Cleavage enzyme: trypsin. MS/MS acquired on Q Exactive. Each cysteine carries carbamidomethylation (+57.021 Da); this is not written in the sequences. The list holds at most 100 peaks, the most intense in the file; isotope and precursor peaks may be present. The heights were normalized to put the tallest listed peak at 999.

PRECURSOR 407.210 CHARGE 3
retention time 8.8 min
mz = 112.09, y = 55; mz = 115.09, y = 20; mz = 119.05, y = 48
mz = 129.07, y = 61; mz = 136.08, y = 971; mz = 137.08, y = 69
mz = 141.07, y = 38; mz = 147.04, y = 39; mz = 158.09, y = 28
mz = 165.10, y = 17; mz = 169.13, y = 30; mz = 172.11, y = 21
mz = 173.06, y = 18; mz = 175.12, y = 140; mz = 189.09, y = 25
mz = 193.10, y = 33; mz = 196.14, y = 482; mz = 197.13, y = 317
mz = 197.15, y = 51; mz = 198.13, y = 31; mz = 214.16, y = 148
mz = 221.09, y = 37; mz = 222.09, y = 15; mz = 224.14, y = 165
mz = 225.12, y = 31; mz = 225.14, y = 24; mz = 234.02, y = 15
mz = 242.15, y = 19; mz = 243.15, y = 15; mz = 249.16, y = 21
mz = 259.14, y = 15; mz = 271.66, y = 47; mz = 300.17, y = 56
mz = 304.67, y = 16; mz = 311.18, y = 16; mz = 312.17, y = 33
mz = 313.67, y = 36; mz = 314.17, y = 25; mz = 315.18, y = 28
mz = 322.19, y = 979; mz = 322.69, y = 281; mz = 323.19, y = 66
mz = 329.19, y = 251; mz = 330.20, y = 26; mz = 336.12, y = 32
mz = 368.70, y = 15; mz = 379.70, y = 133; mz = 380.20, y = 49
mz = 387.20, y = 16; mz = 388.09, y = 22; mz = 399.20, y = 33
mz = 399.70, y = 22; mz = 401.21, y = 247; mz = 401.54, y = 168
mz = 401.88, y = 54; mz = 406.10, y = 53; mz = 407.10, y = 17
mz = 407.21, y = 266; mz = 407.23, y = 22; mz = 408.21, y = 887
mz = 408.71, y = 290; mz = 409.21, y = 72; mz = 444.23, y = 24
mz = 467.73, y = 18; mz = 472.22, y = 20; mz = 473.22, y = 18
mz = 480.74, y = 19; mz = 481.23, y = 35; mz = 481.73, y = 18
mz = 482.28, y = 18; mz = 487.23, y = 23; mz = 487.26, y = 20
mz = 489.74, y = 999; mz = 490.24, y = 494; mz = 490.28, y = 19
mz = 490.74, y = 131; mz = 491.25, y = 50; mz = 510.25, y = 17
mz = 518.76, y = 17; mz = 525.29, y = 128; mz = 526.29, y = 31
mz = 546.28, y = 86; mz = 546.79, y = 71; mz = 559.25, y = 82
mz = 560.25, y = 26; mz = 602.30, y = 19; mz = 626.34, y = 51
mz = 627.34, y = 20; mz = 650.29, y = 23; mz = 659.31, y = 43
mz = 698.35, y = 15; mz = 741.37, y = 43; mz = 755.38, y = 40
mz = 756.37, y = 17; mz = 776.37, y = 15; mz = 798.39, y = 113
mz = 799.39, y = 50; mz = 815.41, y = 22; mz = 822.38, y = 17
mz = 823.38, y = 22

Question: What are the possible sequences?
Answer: QLYGDTGRPGR (0.99)

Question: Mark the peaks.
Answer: 489.74 [y9++] | 322.19 [y6++] | 136.08 [Y immonium] | 490.24 [y9++ isotope] | 322.69 [y6++ isotope] | 329.19 [y3] | 401.21 [precursor-H2O+++] | 401.54 [precursor-H2O+++ isotope] | 224.14 [b2-H2O] | 214.16 [a2] | 175.12 [y1] | 379.70 [y7++] | 490.74 [y9++ 2nd isotope] | 525.29 [y5-NH3] | 798.39 [y8-NH3] | 546.28 [y10++] | 559.25 [b5-H2O] | 546.79 [y10++ isotope] | 137.08 [Y immonium isotope] | 323.19 [y6++ 2nd isotope] | 112.09 [R-NH3 immonium] | 401.88 [precursor-H2O+++ 2nd isotope] | 626.34 [y6-NH3] | 491.25 [y9++ 3rd isotope] | 799.39 [y8-NH3 isotope] | 380.20 [y7++ isotope] | 271.66 [y5++] | 741.37 [y7-NH3] | 221.09 [internal YG] | 313.67 [y6-NH3++] | 481.23 [y9-NH3++] | 312.17 [y3-NH3] | 193.10 [internal YG-CO] | 399.20 [y8-H2O++] | 336.12 [internal YGD] | 225.12 [b2-NH3] | 526.29 [y5-NH3 isotope] | 315.18 [internal TGR] | 158.09 [y1-NH3] | 330.20 [y3 isotope] | 560.25 [b5-H2O isotope] | 314.17 [y6-NH3++ isotope] | 444.23 [b4-H2O] | 225.14 [b2-H2O isotope] | 399.70 [y8-NH3++] | 815.41 [y8] | 627.34 [y6-NH3 isotope] | 242.15 [b2] | 480.74 [y9-H2O++] | 481.73 [y9-NH3++ isotope] | 173.06 [internal GD] | 165.10 [y3++] | 311.18 [y3-H2O] | 387.20 [b3-H2O]

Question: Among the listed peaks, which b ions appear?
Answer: b2.

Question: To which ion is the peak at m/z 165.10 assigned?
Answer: That's y3++ at m/z 165.10, in other words the last 3 residues (PGR), charge 2+.

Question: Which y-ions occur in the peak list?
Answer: y1, y3, y5, y6, y7, y8, y9 and y10.